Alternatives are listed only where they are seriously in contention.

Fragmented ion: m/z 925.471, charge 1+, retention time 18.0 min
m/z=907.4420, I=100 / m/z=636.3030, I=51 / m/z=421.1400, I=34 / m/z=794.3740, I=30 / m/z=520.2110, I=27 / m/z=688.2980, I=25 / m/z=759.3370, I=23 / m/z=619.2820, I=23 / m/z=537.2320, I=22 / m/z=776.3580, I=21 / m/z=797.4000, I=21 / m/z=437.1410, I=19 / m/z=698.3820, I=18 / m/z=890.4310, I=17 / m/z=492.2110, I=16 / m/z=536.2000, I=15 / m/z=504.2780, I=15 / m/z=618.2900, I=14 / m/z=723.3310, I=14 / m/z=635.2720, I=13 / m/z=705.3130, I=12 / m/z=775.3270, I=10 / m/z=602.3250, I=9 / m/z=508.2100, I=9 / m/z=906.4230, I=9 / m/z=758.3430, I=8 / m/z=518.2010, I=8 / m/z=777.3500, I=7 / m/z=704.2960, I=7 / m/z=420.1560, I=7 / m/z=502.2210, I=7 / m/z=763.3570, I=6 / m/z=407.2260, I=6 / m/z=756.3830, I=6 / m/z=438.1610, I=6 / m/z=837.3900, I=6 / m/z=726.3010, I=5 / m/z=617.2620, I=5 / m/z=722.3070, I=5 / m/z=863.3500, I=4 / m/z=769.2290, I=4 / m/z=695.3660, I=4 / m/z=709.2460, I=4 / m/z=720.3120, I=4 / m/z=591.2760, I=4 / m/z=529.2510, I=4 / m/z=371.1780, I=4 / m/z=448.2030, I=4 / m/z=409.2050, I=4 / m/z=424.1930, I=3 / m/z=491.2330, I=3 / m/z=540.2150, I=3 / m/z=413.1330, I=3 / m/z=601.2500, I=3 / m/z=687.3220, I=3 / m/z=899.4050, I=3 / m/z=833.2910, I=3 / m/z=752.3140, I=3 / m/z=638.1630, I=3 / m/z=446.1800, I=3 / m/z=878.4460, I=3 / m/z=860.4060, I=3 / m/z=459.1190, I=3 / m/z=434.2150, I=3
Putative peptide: QHGDVVSAI - almost certain, 99%
Modified residues: none
Calculated mass: 924.4665 Da
Protein: Na(+)/H(+) exchange regulatory cofactor NHE-RF1 (NHERF1, O14745)
Location: 211-219
Taxon: Homo sapiens
Precursor neutral mass: 924.464 Da
What each peak is:
907.4420 precursor-H2O
636.3030 b6
421.1400 b4-NH3
794.3740 b8
520.2110 b5-NH3
619.2820 b6-NH3
537.2320 b5
776.3580 b8-H2O
797.4000 y8
618.2900 b6-H2O
723.3310 b7
705.3130 b7-H2O
777.3500 b8-NH3
420.1560 b4-H2O
438.1610 b4

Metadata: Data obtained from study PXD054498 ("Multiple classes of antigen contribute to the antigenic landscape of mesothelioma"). The specimen is from Homo sapiens. Sample details: material: pleural effusion cells; clinical group: epithelioid malignant pleural mesothelioma; extract: HLA class I peptides (W6/32 immunoprecipitation). No protease was added before measurement. Instrument used: Bruker Daltonics timsTOF series.